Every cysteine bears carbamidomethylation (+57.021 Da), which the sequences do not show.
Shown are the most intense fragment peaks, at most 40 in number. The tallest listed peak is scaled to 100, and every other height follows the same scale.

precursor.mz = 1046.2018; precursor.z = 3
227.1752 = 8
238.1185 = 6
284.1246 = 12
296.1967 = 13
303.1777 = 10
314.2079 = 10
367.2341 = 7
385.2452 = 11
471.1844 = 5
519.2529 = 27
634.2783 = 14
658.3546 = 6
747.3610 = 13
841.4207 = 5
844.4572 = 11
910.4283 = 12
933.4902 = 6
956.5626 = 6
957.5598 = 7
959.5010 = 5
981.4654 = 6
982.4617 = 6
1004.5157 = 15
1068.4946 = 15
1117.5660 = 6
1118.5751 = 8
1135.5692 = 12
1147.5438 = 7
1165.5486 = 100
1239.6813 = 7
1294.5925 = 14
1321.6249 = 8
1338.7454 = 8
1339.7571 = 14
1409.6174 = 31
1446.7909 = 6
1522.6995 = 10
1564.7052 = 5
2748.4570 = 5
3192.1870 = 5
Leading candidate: VALTLCLGKPADVYLIDEPSAYLDSEQR, high
Modified residues: only the fixed ones
Calculated monoisotopic mass: 3135.5798 Da
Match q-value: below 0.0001
Protein match: ATP-binding cassette sub-family E member 1 (abce1, A0A8C4DTH6)
Location: 470-497
Protein's organism: Dicentrarchus labrax
Stretches of unproven order: V1-T4, L5-C6, L7-K9, P10-D12, Y14-L15, S25-E26, Q27-R28
Peaks accounted for:
303.1777	y2
519.2529	y4
634.2783	y5
747.3610	y6
910.4283	y7
981.4654	y8
1068.4946	y9
1165.5486	y10
1294.5925	y11
1409.6174	y12
1522.6995	y13
385.2452	b4
658.3546	b6
956.5626	b9
1239.6813	b12
1338.7454	b13
1147.5438	y10-H2O
367.2341	b4-H2O
227.1752	int LI
284.1246	int PAD
982.4617	y8+i

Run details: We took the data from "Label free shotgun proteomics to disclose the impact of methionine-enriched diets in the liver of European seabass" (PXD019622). Sample species: Dicentrarchus labrax. Sample details: material: liver; time: 85 days of feeding. Proteins were cut into peptides with trypsin. Which instrument? Q Exactive.